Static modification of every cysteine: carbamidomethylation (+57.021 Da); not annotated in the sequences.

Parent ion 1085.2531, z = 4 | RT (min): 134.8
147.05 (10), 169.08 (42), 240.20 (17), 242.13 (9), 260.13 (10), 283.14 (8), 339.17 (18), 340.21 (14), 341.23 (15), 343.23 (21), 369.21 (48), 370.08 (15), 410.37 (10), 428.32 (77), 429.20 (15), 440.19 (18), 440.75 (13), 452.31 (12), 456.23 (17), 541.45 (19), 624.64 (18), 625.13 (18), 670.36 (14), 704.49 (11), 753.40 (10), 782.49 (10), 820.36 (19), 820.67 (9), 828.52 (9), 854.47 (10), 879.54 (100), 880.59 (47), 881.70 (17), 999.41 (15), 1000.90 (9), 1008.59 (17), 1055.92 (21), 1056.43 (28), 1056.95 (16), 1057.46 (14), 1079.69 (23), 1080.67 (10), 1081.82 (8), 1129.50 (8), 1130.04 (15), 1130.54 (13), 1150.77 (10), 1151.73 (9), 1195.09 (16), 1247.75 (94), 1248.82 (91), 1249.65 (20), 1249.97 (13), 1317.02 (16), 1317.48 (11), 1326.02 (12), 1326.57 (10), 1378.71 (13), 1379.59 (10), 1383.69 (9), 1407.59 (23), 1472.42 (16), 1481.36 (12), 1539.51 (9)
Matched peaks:
m/z 147.05: y1 +K
m/z 260.13: y2 +I
m/z 428.32: y4 +PA
m/z 541.45: y5 +L
m/z 782.49: y7 +LQ
m/z 879.54: y8 +P
m/z 1008.59: y9 +E
m/z 1079.69: y10 +A
m/z 1150.77: y11 +A
m/z 1247.75: y12 +P
m/z 624.64: y12^2+
m/z 1378.71: y13 +M
m/z 828.52: b13^2+
m/z 999.41: b16^2+ +PMN
m/z 1056.43: b17^2+ +I
m/z 1129.50: b18^2+ +F
m/z 1195.09: b19^2+ +M
m/z 1326.02: b21^2+ +CT
m/z 242.13: y2-H2O
m/z 410.37: y4-H2O
m/z 1383.69: y24-H2O^2+
m/z 440.19: b4-H2O or y8^2+
m/z 1317.02: b21-NH3^2+ or b21-H2O^2+
m/z 429.20: y4 M+1
m/z 880.59: y8 M+1
m/z 1080.67: y10 M+1
m/z 1151.73: y11 M+1
m/z 1248.82: y12 M+1
m/z 1379.59: y13 M+1
Suggested sequence: KNSKFEECCQENTPMNIFMCTYFMPAAEPLQLPAIK [0.90]
Modified residues: only the fixed ones; Calculated mass: 4336.9798 Da; Mass error: +0.8 ppm; Bonds covered: 17 of 35; Organism: Mus musculus

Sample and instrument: Sampled organism(s): Mus musculus. The enzyme used for digestion was trypsin. Low-resolution MS/MS; allow 0.5 m/z on fragment masses.